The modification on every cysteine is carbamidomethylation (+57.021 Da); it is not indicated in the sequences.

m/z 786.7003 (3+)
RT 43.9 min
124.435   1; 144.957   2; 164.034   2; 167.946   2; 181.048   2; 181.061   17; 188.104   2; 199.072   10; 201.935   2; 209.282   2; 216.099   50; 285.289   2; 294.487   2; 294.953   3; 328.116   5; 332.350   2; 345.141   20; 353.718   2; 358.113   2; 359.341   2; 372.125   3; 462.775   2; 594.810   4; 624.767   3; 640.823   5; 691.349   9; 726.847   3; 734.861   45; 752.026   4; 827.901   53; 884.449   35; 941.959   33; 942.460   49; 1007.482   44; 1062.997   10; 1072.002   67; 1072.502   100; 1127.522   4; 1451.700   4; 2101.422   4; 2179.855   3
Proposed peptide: SQEMDLWSTATYTSSQNRPR (90%)
Elemental formula: C98H152N30O36S | Calculated mass: 2357.0706 Da | Intensity explained: 88% | Backbone bonds with an ion: 8 of 19 | Taxon: Homo sapiens | Residues the ladder does not order: S1-Q2, A10-R20
Labelled peaks: 188.10 a(2), 199.07 b(2)-NH3, 216.10 b(2), 328.12 b(3)-NH3, 345.14 b(3), 640.82 y(11)²⁺, 691.35 y(12)²⁺, 734.86 y(13)²⁺, 827.90 y(14)²⁺, 884.45 y(15)²⁺, 941.96 y(16)²⁺, 942.46 y(16)²⁺ M+1, 1007.48 y(17)²⁺, 1063.00 y(18)-H2O²⁺, 1072.00 y(18)²⁺, 1072.50 y(18)²⁺ M+1, 1127.52 y(19)-NH3²⁺, 1451.70 y(13)-NH3

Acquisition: Organism: Homo sapiens. enzyme=trypsin. MS2 fragmentation method: HCD.